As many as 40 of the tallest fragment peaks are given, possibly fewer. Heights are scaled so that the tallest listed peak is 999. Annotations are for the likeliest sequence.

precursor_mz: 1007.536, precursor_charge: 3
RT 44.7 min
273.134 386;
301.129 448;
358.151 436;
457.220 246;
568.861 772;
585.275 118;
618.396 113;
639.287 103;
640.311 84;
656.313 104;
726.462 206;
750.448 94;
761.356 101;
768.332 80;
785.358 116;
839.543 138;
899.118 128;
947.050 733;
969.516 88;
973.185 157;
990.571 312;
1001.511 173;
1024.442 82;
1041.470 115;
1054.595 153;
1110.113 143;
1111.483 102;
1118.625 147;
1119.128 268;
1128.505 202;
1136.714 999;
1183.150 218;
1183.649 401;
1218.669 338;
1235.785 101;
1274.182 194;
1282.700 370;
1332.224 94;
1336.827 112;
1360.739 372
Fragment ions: 726.462 (y7), 839.543 (y8 +L), 1136.714 (y11 +PSL), 568.861 (y11^2), 1235.785 (y12 +V), 618.396 (y12^2), 1336.827 (y13 +T), 750.448 (y14^2 +Y), 947.050 (y19^2), 990.571 (y20^2 +S), 1054.595 (y21^2 +Q), 1118.625 (y22^2 +Q), 1183.150 (y23^2 +E), 1218.669 (y24^2 +A), 1282.700 (y25^2 +Q), 1332.224 (y26^2 +V), 1360.739 (y27^2 +G), 969.516 (y28^3 +W), 301.129 (b2 +NW), 358.151 (b3 +G), 457.220 (b4 +V), 585.275 (b5 +Q), 656.313 (b6 +A), 785.358 (b7 +E), 1041.470 (b9 +QQ), 1128.505 (b10 +S), 1110.113 (y22-NH3^2), 1274.182 (y25-NH3^2), 639.287 (b6-NH3), 768.332 (b7-NH3), 1024.442 (b9-NH3), 1111.483 (b10-NH3), 273.134 (a2), 1119.128 (y22^2+i), 1183.649 (y23^2+i)
Likeliest peptide: NWGVQAEQQSPGPAAYTVPSLLGPRVIGK (confidence 99%)
Mods: none | Elemental formula: C136H214N38O40 | Theoretical neutral mass: 3019.5880 Da | Cleavages seen: 16 of 28 | Order not fixed by the main ion series: P11-A15, P19-L21, G23-K29

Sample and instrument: The sample: run type: standard. Frag. method: HCD. The peptides are synthetic standards.